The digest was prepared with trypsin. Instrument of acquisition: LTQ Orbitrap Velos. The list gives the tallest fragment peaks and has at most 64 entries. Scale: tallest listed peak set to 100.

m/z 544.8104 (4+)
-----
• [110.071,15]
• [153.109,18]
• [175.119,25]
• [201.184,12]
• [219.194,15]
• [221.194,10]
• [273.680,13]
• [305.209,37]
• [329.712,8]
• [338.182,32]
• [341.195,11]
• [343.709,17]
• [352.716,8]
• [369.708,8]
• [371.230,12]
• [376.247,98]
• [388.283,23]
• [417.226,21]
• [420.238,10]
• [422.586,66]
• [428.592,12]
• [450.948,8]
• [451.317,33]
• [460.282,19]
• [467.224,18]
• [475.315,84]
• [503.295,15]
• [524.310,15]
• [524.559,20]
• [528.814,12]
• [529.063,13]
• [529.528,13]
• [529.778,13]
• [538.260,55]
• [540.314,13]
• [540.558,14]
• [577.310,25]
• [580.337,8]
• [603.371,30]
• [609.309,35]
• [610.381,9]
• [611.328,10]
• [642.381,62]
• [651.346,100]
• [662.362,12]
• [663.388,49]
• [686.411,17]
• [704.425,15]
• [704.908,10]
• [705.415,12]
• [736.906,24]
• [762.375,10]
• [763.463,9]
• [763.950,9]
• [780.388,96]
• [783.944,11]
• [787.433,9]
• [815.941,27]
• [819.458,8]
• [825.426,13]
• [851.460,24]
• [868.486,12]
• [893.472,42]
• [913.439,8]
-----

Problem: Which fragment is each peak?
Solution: 175.119: y1, 338.182: y2, 467.224: y3, 538.260: y4, 651.346: y5, 780.388: y6, 893.472: y7, 663.388: y8++, 736.906: y9++, 787.433: y10++, 815.941: y11++, 376.247: b1, 475.315: b2, 603.371: b4, 704.425: b5, 851.460: b6, 642.381: b7++, 762.375: y6-H2O, 704.908: y9-CH4SO++, 783.944: y11-CH4SO++, 686.411: b5-H2O, 528.814: p-CH4SO++++, 540.314: p-H2O++++, 540.558: p-NH3++++, 529.063: p-CH4SO++++ 13C, 705.415: y9-CH4SO++ 13C

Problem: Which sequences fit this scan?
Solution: [iTRAQ8plex]-AVAGTM[Oxidation]K[iTRAQ8plex]LELAQ[Deamidated]YR, probability 99%

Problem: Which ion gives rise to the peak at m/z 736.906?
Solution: m/z 736.906 is identified as y9++, representing the last 9 residues (MKLELAQYR), charge 2+.

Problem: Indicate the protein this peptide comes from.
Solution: ATP synthase subunit alpha (PTTT1_LOCUS15819, A0A8J9S2W4), residues 397 to 410; it is shared, with other genes numbering 1.